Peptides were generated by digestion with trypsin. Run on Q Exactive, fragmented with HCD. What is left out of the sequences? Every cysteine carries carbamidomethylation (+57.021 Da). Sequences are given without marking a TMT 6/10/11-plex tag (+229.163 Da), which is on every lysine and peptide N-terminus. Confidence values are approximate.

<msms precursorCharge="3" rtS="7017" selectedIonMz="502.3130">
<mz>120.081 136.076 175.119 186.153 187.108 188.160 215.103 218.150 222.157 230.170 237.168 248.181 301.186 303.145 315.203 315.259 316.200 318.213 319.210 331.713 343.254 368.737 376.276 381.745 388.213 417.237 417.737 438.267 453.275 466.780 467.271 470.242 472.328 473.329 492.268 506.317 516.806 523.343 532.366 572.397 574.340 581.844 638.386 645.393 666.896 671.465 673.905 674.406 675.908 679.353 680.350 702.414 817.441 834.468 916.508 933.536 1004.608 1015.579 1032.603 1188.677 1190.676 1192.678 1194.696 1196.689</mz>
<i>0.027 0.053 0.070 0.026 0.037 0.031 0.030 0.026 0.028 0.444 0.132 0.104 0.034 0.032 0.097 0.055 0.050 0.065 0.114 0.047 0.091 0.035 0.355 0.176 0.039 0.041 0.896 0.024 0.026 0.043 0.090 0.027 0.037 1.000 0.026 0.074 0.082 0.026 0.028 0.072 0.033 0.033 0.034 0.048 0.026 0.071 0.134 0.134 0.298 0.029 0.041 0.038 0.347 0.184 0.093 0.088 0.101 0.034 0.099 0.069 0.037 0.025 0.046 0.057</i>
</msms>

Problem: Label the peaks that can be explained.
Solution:
376.276  y1 +K
473.329  y2 +P
237.168  y2++
572.397  y3 +V
671.465  y4 +V
581.844  y8++
343.254  b1 +L
506.317  b2 +Y
331.713  b3++ +R
834.468  b5 +GD
417.737  b5++
933.536  b6 +V
467.271  b6++
1032.603  b7 +V
516.806  b7++
645.393  b3-NH3
702.414  b4-NH3
817.441  b5-NH3
916.508  b6-NH3
1015.579  b7-NH3
315.259  a1
1004.608  a7
187.108  internal DV-CO
215.103  internal DV
136.076  Imm-Y
230.170  intact tag

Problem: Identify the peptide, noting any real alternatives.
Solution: LYRGDVVPK (high, 99%)

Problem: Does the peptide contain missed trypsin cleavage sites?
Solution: Missed cleavages: 1; C-terminal to R3.